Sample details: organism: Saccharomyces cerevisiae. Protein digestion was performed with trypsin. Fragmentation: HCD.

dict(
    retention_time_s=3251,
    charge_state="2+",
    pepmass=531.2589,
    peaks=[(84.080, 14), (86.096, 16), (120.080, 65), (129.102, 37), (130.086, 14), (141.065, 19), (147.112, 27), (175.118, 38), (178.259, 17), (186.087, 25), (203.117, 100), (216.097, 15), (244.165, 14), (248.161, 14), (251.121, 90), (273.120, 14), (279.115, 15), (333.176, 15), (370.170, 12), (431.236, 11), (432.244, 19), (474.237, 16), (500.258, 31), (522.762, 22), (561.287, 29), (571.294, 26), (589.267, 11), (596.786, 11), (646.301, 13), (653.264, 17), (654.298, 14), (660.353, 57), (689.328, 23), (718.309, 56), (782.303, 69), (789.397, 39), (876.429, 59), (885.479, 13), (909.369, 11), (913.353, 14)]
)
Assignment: GGASEVEVGEK
Confidence in the match: 99%
Not ruled out: none
Chemical formula: C43H72N12O19 | Calculated monoisotopic mass: 1060.5037 Da | Error: -0.4 ppm | Share of listed intensity explained: 34% | Termini: one end was not made by the enzyme | Order taken from the database: G9-E10
Assignments:
84.080,imm(K-NH3)
129.102,y1-H2O
130.086,y1-NH3
147.112,y1
186.087,b3
216.097,internal GAS
273.120,b4
333.176,y3
432.244,y4
474.237,y9²⁺
561.287,y5
660.353,y6
789.397,y7
876.429,y8